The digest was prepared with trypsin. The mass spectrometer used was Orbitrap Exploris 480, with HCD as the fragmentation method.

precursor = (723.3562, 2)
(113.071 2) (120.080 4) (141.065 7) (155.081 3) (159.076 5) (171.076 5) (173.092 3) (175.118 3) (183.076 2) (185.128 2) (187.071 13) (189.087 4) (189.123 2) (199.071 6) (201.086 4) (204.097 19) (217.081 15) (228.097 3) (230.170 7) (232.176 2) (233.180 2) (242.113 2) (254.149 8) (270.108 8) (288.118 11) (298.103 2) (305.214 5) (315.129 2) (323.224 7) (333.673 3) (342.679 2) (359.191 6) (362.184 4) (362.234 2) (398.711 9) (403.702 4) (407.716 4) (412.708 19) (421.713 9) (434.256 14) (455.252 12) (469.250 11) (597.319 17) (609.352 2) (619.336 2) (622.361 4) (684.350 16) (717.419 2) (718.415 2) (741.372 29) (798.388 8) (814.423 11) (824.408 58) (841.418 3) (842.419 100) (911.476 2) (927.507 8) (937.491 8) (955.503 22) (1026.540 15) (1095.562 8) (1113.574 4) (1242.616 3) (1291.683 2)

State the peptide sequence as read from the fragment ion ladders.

A precursor at m/z 723.3562 with charge 2+ means a neutral mass of 1444.698 Da.

In the b series, reading runs from the N-terminus and begins at a proton (1.007):
b1 434.256: +433.249 = E with the terminal +304.21
b2 597.319: +163.063 = Y
b3 684.350: +87.031 = S
b4 741.372: +57.022 = G
b5 842.419: +101.047 = T
b6 955.503: +113.084 = L/I
b7 1026.540: +71.037 = A
b8 1113.574: +87.034 = S
b9 1242.616: +129.042 = E
Spacing between the final b ion and MH+ minus water: 185.08 = tentatively A + N, or G + Q, order unknown

These steps get as far as [TMTpro]-EYSGTLASE[185.08], leaving the gaps open. Read L as L or I.

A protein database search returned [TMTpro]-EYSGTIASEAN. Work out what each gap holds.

AN accounts for the 185.08 gap (calc. 185.080).
Calculated mass 1444.701 Da; observed 1444.698 Da.

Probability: 99%
Ions assigned: 141.065 -> int. GT-H2O, 159.076 -> int. GT, 173.092 -> int. EA-CO, 183.076 -> int. EA-H2O, 185.128 -> int. IA, 187.071 -> y2-NH3, 189.087 -> int. SE-CO, 199.071 -> int. SE-H2O, 201.086 -> int. EA, 204.097 -> y2, 217.081 -> int. SE, 270.108 -> int. ASE-H2O, 288.118 -> int. ASE, 305.214 -> whole tag, 315.129 -> y3-H2O, 359.191 -> int. SGTI, 434.256 -> b1, 597.319 -> b2, 684.350 -> b3, 741.372 -> b4, 814.423 -> a5, 824.408 -> b5-H2O, 842.419 -> b5, 927.507 -> a6, 937.491 -> b6-H2O, 955.503 -> b6, 1026.540 -> b7, 1095.562 -> b8-H2O, 1113.574 -> b8, 1242.616 -> b9